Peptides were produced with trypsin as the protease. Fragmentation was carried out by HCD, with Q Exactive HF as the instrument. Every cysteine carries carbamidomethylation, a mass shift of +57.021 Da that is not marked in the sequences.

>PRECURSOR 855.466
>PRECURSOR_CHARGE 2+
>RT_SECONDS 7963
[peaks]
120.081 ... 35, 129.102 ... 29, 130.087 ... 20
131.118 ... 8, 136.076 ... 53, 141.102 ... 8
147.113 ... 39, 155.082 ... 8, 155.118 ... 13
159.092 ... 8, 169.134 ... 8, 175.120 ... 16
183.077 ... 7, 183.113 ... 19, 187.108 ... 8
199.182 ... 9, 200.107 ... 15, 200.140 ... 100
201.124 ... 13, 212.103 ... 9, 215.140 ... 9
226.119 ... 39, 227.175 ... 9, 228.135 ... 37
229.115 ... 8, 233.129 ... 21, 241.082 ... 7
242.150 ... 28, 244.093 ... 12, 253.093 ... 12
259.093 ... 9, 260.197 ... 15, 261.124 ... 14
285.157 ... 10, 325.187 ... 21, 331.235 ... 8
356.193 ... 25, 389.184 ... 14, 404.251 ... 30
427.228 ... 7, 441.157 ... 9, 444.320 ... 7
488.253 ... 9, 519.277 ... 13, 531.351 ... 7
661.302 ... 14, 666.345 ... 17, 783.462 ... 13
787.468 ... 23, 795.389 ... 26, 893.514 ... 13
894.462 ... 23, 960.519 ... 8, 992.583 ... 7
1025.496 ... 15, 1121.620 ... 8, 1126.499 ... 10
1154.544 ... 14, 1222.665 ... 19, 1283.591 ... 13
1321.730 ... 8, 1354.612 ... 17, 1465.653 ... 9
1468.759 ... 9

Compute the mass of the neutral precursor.
Neutral mass = 2 × (m/z − 1.00728) = 1708.917 Da.

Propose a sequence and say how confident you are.
YPQVTEVAQYSLAIK
Confidence: 90%

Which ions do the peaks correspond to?
Imm-Y: 136.08
y1: 147.11
y1-H2O: 129.10
a2: 233.13
PQV internal: 325.19
y1-NH3: 130.09
y11: 1222.67
y2: 260.20
b2: 261.12
b3: 389.18
y8: 893.51
b4: 488.25
y3: 331.24
y12: 1321.73
y10: 1121.62
y5: 531.35
y9: 992.58
y4: 444.32
Probably mixed in: NIQAEEMVEFDSGIK, 2+, precursor 855.41. Ions: b2 228.14, b3 356.19, y4 404.25, b4 427.23, y5 519.28, y6 666.35, y7 795.39, y8 894.46, y9 1025.50, y10 1154.54, y11 1283.59